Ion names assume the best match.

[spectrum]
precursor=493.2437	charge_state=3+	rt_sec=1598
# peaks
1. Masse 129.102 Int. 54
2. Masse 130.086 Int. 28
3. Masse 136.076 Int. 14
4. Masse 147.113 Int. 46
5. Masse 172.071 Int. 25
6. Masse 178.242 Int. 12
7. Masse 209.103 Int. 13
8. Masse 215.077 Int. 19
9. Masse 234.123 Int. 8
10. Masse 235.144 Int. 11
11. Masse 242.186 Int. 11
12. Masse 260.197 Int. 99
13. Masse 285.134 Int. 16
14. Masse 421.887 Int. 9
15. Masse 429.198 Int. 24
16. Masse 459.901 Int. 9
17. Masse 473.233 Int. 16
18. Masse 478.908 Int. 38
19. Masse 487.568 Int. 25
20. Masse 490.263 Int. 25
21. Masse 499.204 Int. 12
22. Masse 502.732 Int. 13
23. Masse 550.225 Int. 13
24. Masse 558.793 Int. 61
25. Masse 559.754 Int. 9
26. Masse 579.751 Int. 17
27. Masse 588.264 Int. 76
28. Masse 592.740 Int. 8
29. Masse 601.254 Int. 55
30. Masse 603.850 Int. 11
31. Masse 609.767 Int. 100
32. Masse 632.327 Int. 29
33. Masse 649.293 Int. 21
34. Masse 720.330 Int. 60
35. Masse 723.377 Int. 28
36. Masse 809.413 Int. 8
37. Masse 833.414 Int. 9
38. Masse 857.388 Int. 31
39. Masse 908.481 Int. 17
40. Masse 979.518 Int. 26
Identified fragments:
147.11 → y1
260.20 → y2
809.41 → y6
908.48 → y7
979.52 → y8
490.26 → y8^2
558.79 → y9^2
632.33 → y10^2
421.89 → y10^3
459.90 → y11^3
215.08 → b2
499.20 → b4
609.77 → b10^2
129.10 → y1-18
130.09 → y1-17
242.19 → y2-18
601.25 → b10-17^2
487.57 → precursor-17^3
209.10 → int. HA
285.13 → int. FH
550.23 → int. YRDD
136.08 → Y immonium
Candidate: (carb)-GNFHAVYRDDLK, fairly high, 85%; or none of these, very low, 15%
Theoretical neutral mass: 1476.7110 Da | Precursor mass error: -1.2 ppm | Share of listed intensity explained: 62% | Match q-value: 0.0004 | Protein: Protein S100-A8 (S100A8, P05109) | Order not fixed by the main ion series: Y7-D10

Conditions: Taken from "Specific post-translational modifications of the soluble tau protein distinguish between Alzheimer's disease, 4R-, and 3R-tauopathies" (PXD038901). The biological material was derived from Homo sapiens. Experimental condition: material: post mortem brain cortex. Digestion protease: trypsin. Setup: Orbitrap Fusion Lumos, HCD.